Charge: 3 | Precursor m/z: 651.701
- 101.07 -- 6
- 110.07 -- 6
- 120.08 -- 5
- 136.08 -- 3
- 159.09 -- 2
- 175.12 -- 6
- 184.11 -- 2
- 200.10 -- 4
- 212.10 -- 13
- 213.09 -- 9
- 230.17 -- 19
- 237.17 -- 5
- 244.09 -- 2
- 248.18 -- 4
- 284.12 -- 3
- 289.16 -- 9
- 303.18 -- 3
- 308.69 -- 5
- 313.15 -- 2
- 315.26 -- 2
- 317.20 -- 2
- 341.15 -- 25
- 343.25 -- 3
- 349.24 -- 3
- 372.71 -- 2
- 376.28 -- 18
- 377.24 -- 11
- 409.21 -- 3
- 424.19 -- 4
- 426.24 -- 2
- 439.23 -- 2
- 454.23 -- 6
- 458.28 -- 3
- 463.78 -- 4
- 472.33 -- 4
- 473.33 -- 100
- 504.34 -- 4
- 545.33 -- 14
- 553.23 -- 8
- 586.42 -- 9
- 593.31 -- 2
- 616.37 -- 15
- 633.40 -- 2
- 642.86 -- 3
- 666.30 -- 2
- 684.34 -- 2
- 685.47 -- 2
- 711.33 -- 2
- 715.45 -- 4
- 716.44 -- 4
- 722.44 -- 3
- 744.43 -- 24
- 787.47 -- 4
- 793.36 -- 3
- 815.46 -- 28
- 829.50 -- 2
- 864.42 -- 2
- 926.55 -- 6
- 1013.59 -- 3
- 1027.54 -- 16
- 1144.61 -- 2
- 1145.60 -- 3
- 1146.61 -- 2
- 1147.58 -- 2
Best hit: [TMT6plex]-FPAAQAPDPNEIPK[TMT6plex], firm
Modifications: a TMT 6/10/11-plex tag on the N-terminus and a TMT 6/10/11-plex tag on K14
Elemental formula: C84[13C]8H143N19[15N]2O25
Monoisotopic mass: 1952.0773 Da
Bonds covered: 11 of 13
Precursor neutral mass: 1952.081 Da
Order not shown by the fragments: P2-A3, P7-D8
Identified fragments:
  101.07 imm. Q
  120.08 imm. F
  184.11 PN-CO internal
  200.10 AQ internal
  212.10 PN internal
  213.09 PD internal
  230.17 whole tag
  237.17 y2 2+
  244.09 NE internal
  284.12 APD internal
  341.15 PNE internal
  349.24 a1
  376.28 y1
  377.24 b1
  424.19 PDPN internal
  439.23 PAAQA internal
  454.23 PNEI internal
  463.78 y6 2+
  473.33 y2
  545.33 b3
  553.23 PDPNE internal
  586.42 y3
  616.37 b4
  715.45 y4
  744.43 b5
  787.47 a6
  815.46 b6
  829.50 y5
  926.55 y6
  1027.54 b8

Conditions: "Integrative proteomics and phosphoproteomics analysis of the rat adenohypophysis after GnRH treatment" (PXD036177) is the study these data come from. Taxon: Rattus norvegicus. The peptides come from proteins digested with trypsin. Data were collected with HCD fragmentation on Q Exactive HF.